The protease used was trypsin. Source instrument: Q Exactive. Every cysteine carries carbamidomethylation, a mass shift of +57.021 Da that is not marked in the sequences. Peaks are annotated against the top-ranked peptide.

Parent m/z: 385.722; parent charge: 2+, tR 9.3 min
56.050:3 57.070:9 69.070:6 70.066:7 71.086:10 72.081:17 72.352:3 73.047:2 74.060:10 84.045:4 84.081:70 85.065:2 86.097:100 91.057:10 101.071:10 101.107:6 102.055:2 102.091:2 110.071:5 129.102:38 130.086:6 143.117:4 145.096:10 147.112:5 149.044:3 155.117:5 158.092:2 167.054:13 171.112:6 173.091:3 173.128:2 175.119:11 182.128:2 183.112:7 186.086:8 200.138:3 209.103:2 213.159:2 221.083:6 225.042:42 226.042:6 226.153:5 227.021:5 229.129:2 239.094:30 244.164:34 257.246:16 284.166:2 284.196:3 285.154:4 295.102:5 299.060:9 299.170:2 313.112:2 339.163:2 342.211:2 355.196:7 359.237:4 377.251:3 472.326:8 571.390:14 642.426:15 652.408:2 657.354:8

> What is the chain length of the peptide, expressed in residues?
Length: 7 residues.

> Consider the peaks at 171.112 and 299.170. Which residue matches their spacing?
Difference 128.058, in line with glutamine (Q) (residue mass 128.059).

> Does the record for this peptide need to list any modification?
None.

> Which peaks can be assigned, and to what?
147.112: y1
244.164: y2
657.354: y6
171.112: b2
299.170: b3
129.102: y1-18
130.086: y1-17
226.153: y2-18
355.196: y3-18
143.117: a2
285.154: internal-GQV
70.066: immonium P
72.081: immonium V
84.045: immonium E-18
84.081: immonium K-17
86.097: immonium L/I
101.071: immonium Q
101.107: immonium K
102.055: immonium E

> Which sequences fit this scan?
IGQVEPK
Estimated probability: 0.99
Other contenders: none close

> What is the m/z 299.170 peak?
That peak, m/z 299.170, is b3: the first 3 residues (IGQ), charge 1+.